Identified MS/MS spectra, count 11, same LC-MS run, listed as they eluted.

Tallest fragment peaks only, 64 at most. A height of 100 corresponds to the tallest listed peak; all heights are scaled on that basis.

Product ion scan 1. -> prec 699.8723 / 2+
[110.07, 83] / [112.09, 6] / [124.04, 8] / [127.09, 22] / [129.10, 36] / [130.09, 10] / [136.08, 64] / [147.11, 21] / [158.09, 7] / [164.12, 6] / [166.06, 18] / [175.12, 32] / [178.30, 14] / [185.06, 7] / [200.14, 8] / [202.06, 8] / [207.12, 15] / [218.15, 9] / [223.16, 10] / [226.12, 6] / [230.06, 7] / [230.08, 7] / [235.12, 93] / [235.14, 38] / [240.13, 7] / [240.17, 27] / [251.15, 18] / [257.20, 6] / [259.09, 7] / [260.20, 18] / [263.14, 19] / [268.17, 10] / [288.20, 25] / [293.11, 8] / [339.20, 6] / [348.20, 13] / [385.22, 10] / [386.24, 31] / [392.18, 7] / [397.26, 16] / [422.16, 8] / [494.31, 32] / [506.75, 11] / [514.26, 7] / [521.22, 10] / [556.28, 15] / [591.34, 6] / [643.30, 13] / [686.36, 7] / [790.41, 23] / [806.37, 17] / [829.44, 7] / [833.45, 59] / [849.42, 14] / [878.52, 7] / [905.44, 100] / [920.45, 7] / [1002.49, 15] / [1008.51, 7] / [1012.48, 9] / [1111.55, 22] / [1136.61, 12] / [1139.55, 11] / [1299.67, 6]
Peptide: VYEEIRDPHLK
ID confidence: 99%
Molecular formula: C63H99N17O19; Monoisotopic mass: 1397.7303 Da; Protein's organism: Scylla paramamosain; Residues the ladder does not order: I5-R6
Matched peaks:
ion	m/z
immonium H	110.07
immonium R-NH3	112.09
y1-H2O	129.10
y1-NH3	130.09
immonium Y	136.08
y1	147.11
PH-CO internal	207.12
HL-CO internal	223.16
PH internal	235.12
a2	235.14
HL internal	251.15
EE internal	259.09
y2	260.20
b2	263.14
YE internal	293.11
PHL internal	348.20
IRD internal	385.22
b3	392.18
y3	397.26
YEE internal	422.16
y4	494.31
EIRD internal	514.26
b4	521.22
b6	790.41
y7	878.52
b7	905.44
b8	1002.49
a9	1111.55
y9	1136.61
b9	1139.55
y10	1299.67

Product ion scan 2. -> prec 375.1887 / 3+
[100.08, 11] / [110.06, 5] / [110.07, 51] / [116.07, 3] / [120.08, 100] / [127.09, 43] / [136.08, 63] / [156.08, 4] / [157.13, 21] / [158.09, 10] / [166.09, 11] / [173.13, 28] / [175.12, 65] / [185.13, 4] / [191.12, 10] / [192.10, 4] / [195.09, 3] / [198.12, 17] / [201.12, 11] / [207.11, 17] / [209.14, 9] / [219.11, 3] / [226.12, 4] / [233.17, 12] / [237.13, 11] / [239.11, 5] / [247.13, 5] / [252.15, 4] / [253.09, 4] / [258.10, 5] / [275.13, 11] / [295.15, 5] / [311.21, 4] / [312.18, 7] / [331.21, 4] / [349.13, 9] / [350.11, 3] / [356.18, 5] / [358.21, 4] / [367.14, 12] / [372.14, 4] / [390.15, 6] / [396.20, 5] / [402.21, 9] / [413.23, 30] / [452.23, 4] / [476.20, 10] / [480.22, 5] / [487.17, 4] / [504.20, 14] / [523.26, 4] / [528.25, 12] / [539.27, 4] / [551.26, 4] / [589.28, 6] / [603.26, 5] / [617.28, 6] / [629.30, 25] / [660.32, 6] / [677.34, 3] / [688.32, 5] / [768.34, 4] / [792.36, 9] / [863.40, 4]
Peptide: LFAYTDTHR
ID confidence: 99%
Molecular formula: C51H74N14O15; Monoisotopic mass: 1122.5458 Da; Protein's organism: Scylla paramamosain; Residues the ladder does not order: L1-F2
Matched peaks:
ion	m/z
immonium H	110.07
immonium F	120.08
immonium Y	136.08
y1-NH3	158.09
y1	175.12
FA-CO internal	191.12
FA internal	219.11
a2	233.17
TH internal	239.11
y2-NH3	295.15
y2	312.18
y3-NH3	396.20
y3	413.23
y4	528.25
y5	629.30
y6	792.36
y7	863.40

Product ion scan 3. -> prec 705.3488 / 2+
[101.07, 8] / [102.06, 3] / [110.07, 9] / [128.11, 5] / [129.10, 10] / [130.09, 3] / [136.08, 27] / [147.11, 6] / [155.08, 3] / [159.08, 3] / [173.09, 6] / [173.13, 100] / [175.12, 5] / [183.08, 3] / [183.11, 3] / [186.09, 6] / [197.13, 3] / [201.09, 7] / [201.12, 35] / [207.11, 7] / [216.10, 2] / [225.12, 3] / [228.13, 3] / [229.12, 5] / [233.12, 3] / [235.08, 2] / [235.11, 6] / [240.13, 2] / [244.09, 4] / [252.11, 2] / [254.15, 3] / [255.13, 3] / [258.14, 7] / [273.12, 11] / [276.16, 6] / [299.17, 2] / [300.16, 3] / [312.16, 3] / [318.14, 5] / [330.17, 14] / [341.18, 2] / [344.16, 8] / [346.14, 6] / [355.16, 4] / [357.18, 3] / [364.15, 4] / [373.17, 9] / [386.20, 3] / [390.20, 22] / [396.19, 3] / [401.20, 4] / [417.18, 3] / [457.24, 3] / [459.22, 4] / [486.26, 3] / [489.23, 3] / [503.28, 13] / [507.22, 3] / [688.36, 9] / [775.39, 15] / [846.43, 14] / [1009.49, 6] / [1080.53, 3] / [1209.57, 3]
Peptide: TVEAYASGQINEK
ID confidence: 99%
Molecular formula: C60H96N16O23; Monoisotopic mass: 1408.6834 Da; Residues the ladder does not order: T1-V2, G8-Q9
Matched peaks:
ion	m/z
immonium Q	101.07
immonium E	102.06
y1-H2O	129.10
y1-NH3	130.09
immonium Y	136.08
y1	147.11
AS internal	159.08
EA-CO internal	173.09
a2	173.13
EA-H2O internal	183.08
b2-H2O	183.11
GQ internal	186.09
EA internal	201.09
b2	201.12
AY-CO internal	207.11
ASG internal	216.10
IN internal	228.13
VE internal	229.12
AY internal	235.11
NE internal	244.09
y2-H2O	258.14
SGQ internal	273.12
y2	276.16
GQI internal	299.17
VEA internal	300.16
b3-H2O	312.16
b3	330.17
ASGQ internal	344.16
EAY-H2O internal	346.14
INE internal	357.18
EAY internal	364.15
y3-NH3	373.17
SGQI internal	386.20
y3	390.20
b4	401.20
y4-NH3	486.26
y4	503.28
y6	688.36
y7	775.39
y8	846.43
y9	1009.49
y10	1080.53
y11	1209.57

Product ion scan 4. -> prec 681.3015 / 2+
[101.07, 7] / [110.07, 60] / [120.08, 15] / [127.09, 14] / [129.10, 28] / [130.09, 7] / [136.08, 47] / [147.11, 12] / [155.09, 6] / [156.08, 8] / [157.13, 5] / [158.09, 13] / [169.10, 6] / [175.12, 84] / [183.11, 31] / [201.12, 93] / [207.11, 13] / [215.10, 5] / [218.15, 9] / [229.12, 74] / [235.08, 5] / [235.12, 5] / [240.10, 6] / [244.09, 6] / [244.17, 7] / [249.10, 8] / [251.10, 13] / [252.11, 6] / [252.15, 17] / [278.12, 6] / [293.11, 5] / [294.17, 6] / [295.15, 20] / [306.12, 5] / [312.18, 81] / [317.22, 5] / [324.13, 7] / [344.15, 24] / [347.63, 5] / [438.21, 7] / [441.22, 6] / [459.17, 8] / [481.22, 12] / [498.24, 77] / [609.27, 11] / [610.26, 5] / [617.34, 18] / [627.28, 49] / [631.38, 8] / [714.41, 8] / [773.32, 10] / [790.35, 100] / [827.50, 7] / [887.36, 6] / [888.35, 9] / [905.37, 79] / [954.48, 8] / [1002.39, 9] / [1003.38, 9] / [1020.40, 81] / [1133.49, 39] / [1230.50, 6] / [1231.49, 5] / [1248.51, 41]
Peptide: IDLDDYEGEHR
ID confidence: 99%
Molecular formula: C57H84N16O23; Monoisotopic mass: 1360.5895 Da; Residues the ladder does not order: none
Matched peaks:
ion	m/z
immonium H	110.07
immonium Y	136.08
y1-NH3	158.09
y1	175.12
a2	201.12
b2	229.12
YE internal	293.11
y2-H2O	294.17
y2-NH3	295.15
GEH-H2O internal	306.12
y2	312.18
GEH internal	324.13
DLD internal	344.15
y3	441.22
DLDD internal	459.17
y4-NH3	481.22
y4	498.24
y5-H2O	609.27
y5-NH3	610.26
y5	627.28
y6-NH3	773.32
y6	790.35
y7-H2O	887.36
y7-NH3	888.35
y7	905.37
y8-H2O	1002.39
y8-NH3	1003.38
y8	1020.40
y9	1133.49
y10-H2O	1230.50
y10-NH3	1231.49
y10	1248.51

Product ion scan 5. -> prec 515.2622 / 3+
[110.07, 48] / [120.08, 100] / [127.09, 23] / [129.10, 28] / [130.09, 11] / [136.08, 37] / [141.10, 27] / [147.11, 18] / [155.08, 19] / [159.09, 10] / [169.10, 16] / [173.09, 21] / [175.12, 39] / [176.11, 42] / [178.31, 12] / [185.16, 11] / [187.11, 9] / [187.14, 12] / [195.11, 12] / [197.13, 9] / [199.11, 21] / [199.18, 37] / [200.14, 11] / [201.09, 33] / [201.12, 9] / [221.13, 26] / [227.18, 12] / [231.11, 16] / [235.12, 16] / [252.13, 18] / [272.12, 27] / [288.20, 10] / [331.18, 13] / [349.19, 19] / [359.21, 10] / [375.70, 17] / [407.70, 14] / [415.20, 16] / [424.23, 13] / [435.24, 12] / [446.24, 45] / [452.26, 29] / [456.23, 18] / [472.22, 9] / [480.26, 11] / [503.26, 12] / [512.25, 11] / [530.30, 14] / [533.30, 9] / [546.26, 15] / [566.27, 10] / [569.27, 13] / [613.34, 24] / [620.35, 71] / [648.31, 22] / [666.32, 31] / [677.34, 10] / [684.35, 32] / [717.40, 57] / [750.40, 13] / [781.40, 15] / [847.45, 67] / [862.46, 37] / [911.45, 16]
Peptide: YGPPPPGPPPAPPM[Oxidation]R
ID confidence: 85%
Molecular formula: C72H106N18O18S; Monoisotopic mass: 1542.7653 Da; Protein's organism: Scylla paramamosain; Residues the ladder does not order: Y1-P4, P6-G7, P10-M14
Matched peaks:
ion	m/z
immonium Y	136.08
y1	175.12
b4	415.20
y4-CH4SO	452.26
b5	512.25
y6-CH4SO	620.35
b7-H2O	648.31
b7	666.32
y6	684.35
y7-CH4SO	717.40
y7	781.40

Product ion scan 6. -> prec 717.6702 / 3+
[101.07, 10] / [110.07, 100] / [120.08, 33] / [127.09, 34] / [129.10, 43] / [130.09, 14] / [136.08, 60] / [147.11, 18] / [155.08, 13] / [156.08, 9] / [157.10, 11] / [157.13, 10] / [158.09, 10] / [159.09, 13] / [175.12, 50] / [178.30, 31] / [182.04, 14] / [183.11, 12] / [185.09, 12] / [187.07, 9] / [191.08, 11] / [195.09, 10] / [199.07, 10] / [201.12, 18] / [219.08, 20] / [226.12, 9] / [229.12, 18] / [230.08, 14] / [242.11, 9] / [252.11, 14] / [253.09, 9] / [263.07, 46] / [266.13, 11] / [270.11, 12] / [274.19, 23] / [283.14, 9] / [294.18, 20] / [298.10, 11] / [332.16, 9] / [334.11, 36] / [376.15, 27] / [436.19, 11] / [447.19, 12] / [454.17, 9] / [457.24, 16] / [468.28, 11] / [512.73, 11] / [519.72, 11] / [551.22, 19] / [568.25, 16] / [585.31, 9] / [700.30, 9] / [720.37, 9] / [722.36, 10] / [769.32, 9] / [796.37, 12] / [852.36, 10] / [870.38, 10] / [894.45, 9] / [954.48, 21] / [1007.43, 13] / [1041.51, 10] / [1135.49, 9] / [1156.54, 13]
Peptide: LDM[Oxidation]ALPSGGHDFATHQYFK
ID confidence: 99%
Molecular formula: C97H139N25O29S; Monoisotopic mass: 2149.9891 Da; Protein's organism: Scylla paramamosain; Residues the ladder does not order: L1-D2, P6-H10, A13-T14
Matched peaks:
ion	m/z
immonium Q	101.07
immonium H	110.07
immonium F	120.08
y1-H2O	129.10
y1-NH3	130.09
immonium Y	136.08
y1	147.11
a2	201.12
b2	229.12
PSG internal	242.11
GGH internal	252.11
y2	294.18
M[Oxidation]AL internal	332.16
DM[Oxidation]A internal	334.11
b3	376.15
PSGGH internal	436.19
b4	447.19
y3	457.24
PSGGHD internal	551.22
y4	585.31
y5	722.36
y14^2	796.37
y7	894.45
y8	1041.51
y9	1156.54

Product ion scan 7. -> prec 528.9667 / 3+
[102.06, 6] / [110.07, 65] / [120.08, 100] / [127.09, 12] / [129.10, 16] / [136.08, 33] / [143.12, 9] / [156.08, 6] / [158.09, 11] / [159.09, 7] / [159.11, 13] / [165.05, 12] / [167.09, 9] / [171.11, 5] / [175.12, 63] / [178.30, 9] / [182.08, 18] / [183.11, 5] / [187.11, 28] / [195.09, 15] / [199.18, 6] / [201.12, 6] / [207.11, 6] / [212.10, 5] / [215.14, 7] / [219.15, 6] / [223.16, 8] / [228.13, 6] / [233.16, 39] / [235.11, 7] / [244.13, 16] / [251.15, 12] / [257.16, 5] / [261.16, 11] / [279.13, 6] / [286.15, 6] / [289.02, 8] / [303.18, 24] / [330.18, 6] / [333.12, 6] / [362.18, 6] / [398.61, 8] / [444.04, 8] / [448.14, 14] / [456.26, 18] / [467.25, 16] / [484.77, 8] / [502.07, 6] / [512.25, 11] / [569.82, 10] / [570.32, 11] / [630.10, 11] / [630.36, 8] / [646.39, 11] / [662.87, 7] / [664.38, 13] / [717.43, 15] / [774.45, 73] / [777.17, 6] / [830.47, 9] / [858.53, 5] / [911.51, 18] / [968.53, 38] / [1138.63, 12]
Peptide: LFSVGIGHGASTALVR
ID confidence: 99%
Molecular formula: C71H117N21O20; Monoisotopic mass: 1583.8784 Da; Protein's organism: Scylla paramamosain; Residues the ladder does not order: L1-F2, S3-V4, G5-I6, S11-V15
Matched peaks:
ion	m/z
immonium H	110.07
immonium F	120.08
GI-CO internal	143.12
y1-NH3	158.09
SV-CO internal	159.11
GH-CO internal	167.09
GI internal	171.11
y1	175.12
SV internal	187.11
GH internal	195.09
FS-CO internal	207.11
GIG internal	228.13
a2	233.16
FS internal	235.11
SVG internal	244.13
y2-NH3	257.16
b2	261.16
b3-H2O	330.18
y9^2	456.26
y10^2	484.77
y12^2	569.82
y12^2 isotope	570.32
y6	646.39
y14^2	662.87
y7	717.43
y8	774.45
y9	911.51
y10	968.53
y12	1138.63

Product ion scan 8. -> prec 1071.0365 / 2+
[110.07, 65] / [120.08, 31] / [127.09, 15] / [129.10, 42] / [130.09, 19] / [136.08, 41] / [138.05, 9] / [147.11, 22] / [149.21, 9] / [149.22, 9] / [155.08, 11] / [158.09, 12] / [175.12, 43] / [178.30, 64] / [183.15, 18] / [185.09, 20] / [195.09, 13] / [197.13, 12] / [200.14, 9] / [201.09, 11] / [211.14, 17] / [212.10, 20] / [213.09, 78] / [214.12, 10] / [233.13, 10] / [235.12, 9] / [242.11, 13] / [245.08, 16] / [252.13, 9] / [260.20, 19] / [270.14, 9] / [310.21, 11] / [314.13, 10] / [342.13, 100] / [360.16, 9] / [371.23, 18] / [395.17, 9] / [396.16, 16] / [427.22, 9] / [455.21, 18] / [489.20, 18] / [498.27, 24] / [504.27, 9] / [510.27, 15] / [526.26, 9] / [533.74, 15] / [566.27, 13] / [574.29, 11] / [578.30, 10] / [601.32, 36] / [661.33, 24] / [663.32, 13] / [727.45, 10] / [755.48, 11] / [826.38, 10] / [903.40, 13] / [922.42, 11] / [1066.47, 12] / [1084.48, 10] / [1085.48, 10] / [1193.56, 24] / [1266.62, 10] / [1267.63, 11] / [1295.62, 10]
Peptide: YPGSGGGIHGGGSPIVFPDEIK
ID confidence: 90%
Molecular formula: C97H145N25O30; Monoisotopic mass: 2140.0589 Da; Protein's organism: Scylla paramamosain; Residues the ladder does not order: Y1-H9, G10-S13, P14-F17, D19-E20
Matched peaks:
ion	m/z
immonium H	110.07
immonium F	120.08
y1-H2O	129.10
y1-NH3	130.09
immonium Y	136.08
y1	147.11
a2	233.13
PGS internal	242.11
y2	260.20
PIV internal	310.21
PDE internal	342.13
FPD internal	360.16
y3-H2O	371.23
PDEI internal	455.21
FPDE internal	489.20
y4	504.27
b13-H2O^2	533.74
y5	601.32
b9	826.38
b11-H2O	922.42
b13-H2O	1066.47
b13	1084.48
b13 isotope	1085.48

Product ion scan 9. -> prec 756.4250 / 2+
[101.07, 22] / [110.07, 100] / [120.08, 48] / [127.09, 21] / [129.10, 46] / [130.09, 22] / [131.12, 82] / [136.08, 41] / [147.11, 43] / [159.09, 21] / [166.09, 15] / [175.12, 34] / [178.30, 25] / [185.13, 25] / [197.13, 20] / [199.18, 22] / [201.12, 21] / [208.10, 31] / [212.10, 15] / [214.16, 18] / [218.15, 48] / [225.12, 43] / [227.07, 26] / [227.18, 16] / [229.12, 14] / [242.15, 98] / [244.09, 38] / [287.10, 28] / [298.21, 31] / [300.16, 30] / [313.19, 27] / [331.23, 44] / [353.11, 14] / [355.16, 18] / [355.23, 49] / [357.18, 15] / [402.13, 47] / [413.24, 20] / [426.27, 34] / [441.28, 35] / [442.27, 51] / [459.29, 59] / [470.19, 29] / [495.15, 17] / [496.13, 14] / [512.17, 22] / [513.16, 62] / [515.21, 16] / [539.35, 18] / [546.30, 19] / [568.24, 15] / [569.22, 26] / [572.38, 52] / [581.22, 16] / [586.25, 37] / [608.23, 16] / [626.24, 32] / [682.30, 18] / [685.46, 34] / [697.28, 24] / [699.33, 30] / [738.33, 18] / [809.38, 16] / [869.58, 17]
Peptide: IQDGNDIALIQLAK
ID confidence: 99%
Molecular formula: C66H114N18O22; Monoisotopic mass: 1510.8355 Da; Protein's organism: Scylla paramamosain; Residues the ladder does not order: I1-Q2, G4-D6, I7-A8
Matched peaks:
ion	m/z
immonium Q	101.07
y1-H2O	129.10
y1-NH3	130.09
y1	147.11
y2-NH3	201.12
a2	214.16
y2	218.15
b2-NH3	225.12
b2	242.15
DGN internal	287.10
IAL internal	298.21
DIA internal	300.16
QLA internal	313.19
y3	331.23
LIQ internal	355.23
b3	357.18
DGND internal	402.13
DIAL internal	413.24
ALIQ internal	426.27
y4-H2O	441.28
y4-NH3	442.27
y4	459.29
y5	572.38
b6-NH3	626.24
y6	685.46
b8-H2O	809.38
y8	869.58

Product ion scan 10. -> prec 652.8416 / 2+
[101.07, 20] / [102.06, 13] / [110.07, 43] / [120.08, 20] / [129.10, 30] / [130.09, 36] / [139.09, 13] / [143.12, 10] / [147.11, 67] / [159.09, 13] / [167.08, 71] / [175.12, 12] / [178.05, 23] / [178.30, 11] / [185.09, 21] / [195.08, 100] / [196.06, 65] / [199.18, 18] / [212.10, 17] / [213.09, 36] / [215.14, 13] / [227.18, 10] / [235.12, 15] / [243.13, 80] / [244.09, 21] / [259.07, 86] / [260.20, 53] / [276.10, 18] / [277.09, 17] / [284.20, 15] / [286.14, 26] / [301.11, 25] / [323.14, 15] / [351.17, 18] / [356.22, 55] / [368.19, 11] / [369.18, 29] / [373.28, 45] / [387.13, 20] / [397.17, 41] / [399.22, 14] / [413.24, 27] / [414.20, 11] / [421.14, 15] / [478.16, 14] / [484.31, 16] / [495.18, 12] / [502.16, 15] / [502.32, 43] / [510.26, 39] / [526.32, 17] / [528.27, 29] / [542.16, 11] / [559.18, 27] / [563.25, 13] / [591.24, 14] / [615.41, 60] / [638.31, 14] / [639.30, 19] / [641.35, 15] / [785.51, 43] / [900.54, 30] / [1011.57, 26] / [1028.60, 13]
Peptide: EM[Oxidation]QDGILELIK
ID confidence: 99%
Molecular formula: C56H97N13O20S; Monoisotopic mass: 1303.6694 Da; Residues the ladder does not order: E1-M2, G5-I6
Matched peaks:
ion	m/z
immonium Q	101.07
a1	102.06
y1-H2O	129.10
y1-NH3	130.09
y1	147.11
b2-CH4SO	213.09
b2-H2O	259.07
y2	260.20
b2	277.09
GIL internal	284.20
DGI internal	286.14
QDG internal	301.11
ILE internal	356.22
y3	373.28
b3-H2O	387.13
DGIL internal	399.22
GILE internal	413.24
QDGI internal	414.20
y4-H2O	484.31
b4-H2O	502.16
y4	502.32
b5-H2O	559.18
y5	615.41
y7	785.51
y8	900.54
y9-NH3	1011.57
y9	1028.60

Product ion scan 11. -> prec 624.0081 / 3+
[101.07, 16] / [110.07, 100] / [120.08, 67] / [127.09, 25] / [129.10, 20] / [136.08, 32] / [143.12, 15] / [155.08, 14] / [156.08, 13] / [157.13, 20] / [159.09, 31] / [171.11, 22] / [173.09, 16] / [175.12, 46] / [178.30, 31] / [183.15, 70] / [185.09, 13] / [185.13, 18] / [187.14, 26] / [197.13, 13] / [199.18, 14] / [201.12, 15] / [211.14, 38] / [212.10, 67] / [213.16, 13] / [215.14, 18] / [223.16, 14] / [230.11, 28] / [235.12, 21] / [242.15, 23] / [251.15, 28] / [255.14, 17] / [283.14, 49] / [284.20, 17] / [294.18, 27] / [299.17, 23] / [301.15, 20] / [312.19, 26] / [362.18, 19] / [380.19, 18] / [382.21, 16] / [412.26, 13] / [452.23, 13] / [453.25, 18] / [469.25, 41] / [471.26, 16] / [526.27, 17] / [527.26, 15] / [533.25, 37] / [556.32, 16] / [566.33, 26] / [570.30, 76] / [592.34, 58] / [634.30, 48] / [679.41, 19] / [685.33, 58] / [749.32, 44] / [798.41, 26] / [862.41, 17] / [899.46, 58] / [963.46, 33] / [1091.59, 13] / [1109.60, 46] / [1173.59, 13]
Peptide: GATAVAILPITLDTPM[Oxidation]NR
ID confidence: 99%
Molecular formula: C81H140N22O26S; Monoisotopic mass: 1869.0030 Da; Protein's organism: Scylla paramamosain; Residues the ladder does not order: G1-T3, V5-A6, P9-I10, P15-N17
Matched peaks:
ion	m/z
a2	101.07
y1	175.12
b3-H2O	212.10
b3	230.11
AVA internal	242.15
b4-H2O	283.14
VAI internal	284.20
PIT-H2O internal	294.18
b4	301.15
PIT internal	312.19
b5-H2O	382.21
b6-H2O	453.25
y4-CH4SO	469.25
b6	471.26
y4	533.25
b7-H2O	566.33
y5-CH4SO	570.30
y5	634.30
b8-H2O	679.41
y6-CH4SO	685.33
y6	749.32
y7-CH4SO	798.41
y7	862.41
y8-CH4SO	899.46
y8	963.46
y10-CH4SO	1109.60
y10	1173.59

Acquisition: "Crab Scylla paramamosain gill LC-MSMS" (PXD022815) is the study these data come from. Sampled organism(s): Scylla paramamosain. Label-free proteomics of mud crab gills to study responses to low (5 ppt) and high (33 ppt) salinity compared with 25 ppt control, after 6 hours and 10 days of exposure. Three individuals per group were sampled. The protease here was trypsin. The fragmentation method was HCD, and the measurements were made on Orbitrap Fusion Lumos.